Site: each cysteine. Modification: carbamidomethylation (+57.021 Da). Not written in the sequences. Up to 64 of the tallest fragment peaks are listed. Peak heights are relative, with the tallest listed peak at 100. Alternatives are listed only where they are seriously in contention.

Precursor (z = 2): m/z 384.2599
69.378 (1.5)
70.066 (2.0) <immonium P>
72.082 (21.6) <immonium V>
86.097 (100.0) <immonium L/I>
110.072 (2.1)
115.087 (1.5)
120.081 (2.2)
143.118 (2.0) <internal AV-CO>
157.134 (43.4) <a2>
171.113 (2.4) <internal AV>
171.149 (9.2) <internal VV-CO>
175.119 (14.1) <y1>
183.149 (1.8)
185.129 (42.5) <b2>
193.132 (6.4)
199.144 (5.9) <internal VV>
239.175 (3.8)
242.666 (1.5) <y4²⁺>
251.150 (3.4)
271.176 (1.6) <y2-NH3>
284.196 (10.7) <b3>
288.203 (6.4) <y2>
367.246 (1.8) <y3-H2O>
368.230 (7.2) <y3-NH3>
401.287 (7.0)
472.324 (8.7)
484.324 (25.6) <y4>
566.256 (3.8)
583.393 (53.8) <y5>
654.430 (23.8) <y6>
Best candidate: LAVVPIR
Est. probability: 0.98
Chemical formula: C36H66N10O8 | Calculated mass: 766.5065 Da | Precursor mass error: -1.6 ppm | Explained intensity: 90% | Backbone bonds with an ion: 5 of 6 | Precursor neutral mass: 766.505 Da | Order not fixed by the main ion series: V4-P5

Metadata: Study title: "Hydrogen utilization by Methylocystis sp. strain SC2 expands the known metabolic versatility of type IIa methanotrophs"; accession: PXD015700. Biological source: Methylocystis hydrogenophila. The sample: strain: SC2; material: cells. Digestion protease: trypsin. The peptides were measured on Q Exactive.